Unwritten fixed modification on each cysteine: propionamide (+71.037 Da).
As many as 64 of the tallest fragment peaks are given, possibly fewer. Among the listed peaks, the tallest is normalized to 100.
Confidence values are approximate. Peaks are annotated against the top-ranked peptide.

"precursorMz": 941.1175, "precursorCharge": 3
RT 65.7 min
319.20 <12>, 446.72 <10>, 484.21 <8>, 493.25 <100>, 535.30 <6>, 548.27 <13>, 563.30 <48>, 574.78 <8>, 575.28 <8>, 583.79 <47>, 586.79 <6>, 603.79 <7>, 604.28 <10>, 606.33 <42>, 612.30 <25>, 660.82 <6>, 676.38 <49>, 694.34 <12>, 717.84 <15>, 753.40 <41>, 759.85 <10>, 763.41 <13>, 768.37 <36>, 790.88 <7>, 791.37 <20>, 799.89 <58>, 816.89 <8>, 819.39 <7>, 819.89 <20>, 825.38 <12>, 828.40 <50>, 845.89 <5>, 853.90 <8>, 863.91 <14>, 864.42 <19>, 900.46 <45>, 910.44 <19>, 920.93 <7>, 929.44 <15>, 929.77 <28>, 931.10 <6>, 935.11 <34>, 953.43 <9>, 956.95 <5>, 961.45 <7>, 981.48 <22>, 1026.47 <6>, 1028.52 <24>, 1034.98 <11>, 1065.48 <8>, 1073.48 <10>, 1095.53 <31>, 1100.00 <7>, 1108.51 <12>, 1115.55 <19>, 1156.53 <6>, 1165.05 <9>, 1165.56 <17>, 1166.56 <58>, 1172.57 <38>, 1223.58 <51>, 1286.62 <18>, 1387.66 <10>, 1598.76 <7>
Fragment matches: 319.20 (y(3) +TAK), 493.25 (y(4) +C), 606.33 (y(5) +I), 753.40 (y(6) +F), 900.46 (y(7) +F), 1028.52 (y(8) +Q), 1115.55 (y(9) +S), 1172.57 (y(10) +G), 586.79 (y(10) 2+), 1286.62 (y(11) +N), 1387.66 (y(12) +T), 694.34 (y(12) 2+), 1598.76 (y(14) +PN), 799.89 (y(14) 2+), 828.40 (y(15) 2+ +G), 863.91 (y(16) 2+ +A), 920.93 (y(17) 2+ +N), 1073.48 (y(20) 2+ +SM(+15.99)A), 563.30 (b(6)), 676.38 (b(7) +L), 763.41 (b(8) +S), 910.44 (b(9) +M(+15.99)), 981.48 (b(10) +A), 1095.53 (b(11) +N), 548.27 (b(11) 2+), 1166.56 (b(12) +A), 583.79 (b(12) 2+), 1223.58 (b(13) +G), 612.30 (b(13) 2+), 660.82 (b(14) 2+ +P), 717.84 (b(15) 2+ +N), 768.37 (b(16) 2+ +T), 825.38 (b(17) 2+ +N), 853.90 (b(18) 2+ +G), 961.45 (b(20) 2+ +SQ), 1034.98 (b(21) 2+ +F), 1108.51 (b(22) 2+ +F), 1165.05 (b(23) 2+ +I), 790.88 (y(14)-H2O 2+), 791.37 (y(14)-NH3 2+), 819.39 (y(15)-H2O 2+), 819.89 (y(15)-NH3 2+), 446.72 (b(9)-H2O 2+), 574.78 (b(12)-H2O 2+), 575.28 (b(12)-NH3 2+), 603.79 (b(13)-NH3 2+), 759.85 (b(16)-NH3 2+), 816.89 (b(17)-NH3 2+), 1026.47 (b(21)-NH3 2+), 1100.00 (b(22)-NH3 2+), 1156.53 (b(23)-NH3 2+), 535.30 (a(6)), 935.11 (precursor-H2O 3+), 484.21 (int(PNTNG)), 864.42 (y(16) 2+ 13C), 1165.56 (b(23) 2+ 13C)
Peptide matches:
1. HTGPGILSM(+15.99)ANAGPNTNGSQFFICTAK 0.99
PTMs: oxidation on M9
Formula: C121H189N35O39S2
Share of listed intensity explained: 93%
Bond coverage: 19 of 26
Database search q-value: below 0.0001
Precursor neutral mass: 2820.331 Da
Residues the ladder does not order: H1-I6, T25-K27

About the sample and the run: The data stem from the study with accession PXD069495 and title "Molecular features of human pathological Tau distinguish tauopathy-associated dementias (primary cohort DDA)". Material from Homo sapiens was analysed. Conditions of this sample: material: cerebral cortex; clinical group: chronic traumatic encephalopathy; extract: sarkosyl-insoluble fraction. Enzymatic digestion was performed using trypsin. MS instrument: timsTOF Pro.